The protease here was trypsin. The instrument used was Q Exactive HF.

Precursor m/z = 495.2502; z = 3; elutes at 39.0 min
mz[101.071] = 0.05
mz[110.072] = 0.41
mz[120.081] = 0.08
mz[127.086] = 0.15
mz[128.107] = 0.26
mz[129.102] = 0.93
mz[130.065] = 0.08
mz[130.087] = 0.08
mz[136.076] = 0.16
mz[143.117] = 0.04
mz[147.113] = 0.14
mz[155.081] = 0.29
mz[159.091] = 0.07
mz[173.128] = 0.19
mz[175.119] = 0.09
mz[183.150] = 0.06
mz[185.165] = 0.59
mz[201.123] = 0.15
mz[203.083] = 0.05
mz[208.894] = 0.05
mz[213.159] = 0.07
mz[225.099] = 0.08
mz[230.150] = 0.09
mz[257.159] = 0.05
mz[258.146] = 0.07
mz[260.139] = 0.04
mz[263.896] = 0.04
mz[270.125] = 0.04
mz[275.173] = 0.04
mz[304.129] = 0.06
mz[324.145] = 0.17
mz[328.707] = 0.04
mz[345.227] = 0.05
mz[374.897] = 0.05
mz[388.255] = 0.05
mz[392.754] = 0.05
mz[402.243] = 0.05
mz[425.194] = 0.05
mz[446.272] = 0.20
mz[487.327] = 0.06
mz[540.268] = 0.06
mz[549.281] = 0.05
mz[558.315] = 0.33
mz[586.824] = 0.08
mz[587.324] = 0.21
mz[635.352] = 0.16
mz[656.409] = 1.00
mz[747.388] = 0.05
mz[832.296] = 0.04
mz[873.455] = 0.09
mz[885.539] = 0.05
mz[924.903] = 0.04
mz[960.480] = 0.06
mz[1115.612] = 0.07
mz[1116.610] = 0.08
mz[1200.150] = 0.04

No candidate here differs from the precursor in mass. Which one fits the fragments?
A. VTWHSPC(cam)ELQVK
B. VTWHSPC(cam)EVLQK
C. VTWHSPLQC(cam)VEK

VTWHSPC(cam)EVLQK (B). Matched b and y ion counts: 6 for A, 8 for B and 5 for C.

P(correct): 99%
Annotation:
101.07 imm. Q
110.07 imm. H
129.10 y1-H2O
130.09 y1-NH3
147.11 y1
159.09 imm. W
173.13 a2
201.12 b2
258.15 y2-NH3
275.17 y2
388.26 y3
487.33 y4
540.27 y9-H2O++
549.28 y9++
873.46 y7
960.48 y8